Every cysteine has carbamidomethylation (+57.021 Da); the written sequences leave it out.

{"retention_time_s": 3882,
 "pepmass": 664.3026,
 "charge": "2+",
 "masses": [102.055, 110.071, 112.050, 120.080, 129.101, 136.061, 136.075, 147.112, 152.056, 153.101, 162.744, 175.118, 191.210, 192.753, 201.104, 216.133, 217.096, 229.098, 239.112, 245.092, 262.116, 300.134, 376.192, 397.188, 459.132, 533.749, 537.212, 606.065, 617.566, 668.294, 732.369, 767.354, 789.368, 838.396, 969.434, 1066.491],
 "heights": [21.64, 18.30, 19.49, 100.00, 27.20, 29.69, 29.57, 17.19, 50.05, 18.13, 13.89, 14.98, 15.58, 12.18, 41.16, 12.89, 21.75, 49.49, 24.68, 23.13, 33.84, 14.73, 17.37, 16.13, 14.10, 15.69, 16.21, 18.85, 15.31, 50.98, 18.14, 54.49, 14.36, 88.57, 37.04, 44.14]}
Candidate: FNPMAVYENSR
Probability correct: 0.99
Could also be: none
Mass error: -9.1 ppm; Matched intensity: 62%; Backbone bonds with an ion: 7 of 10; From protein: Lysozyme-like protein 4 (LYZL4, Q2T9N7); Position in protein: 57-67; Organism: Bos taurus; Neutral mass: 1326.591 Da; Order not fixed by the main ion series: F1-N2, Y7-E8, N9-S10
Interpreted peaks: immonium E 102.055, immonium F 120.080, immonium Y 136.075, y_1 175.118, int PM-CO 201.104, int PM 229.098, b_2-NH3 245.092, b_2 262.116, int PMA 300.134, y_3 376.192, y_9++ 533.749, y_5 668.294, y_6 767.354, y_7 838.396, y_8 969.434, y_9 1066.491

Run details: The biological source of the sample is Bos taurus. Recorded for this sample: strain: Sahiwal; material: spermatozoa. The proteins had been digested by trypsin. Instrument | maXis.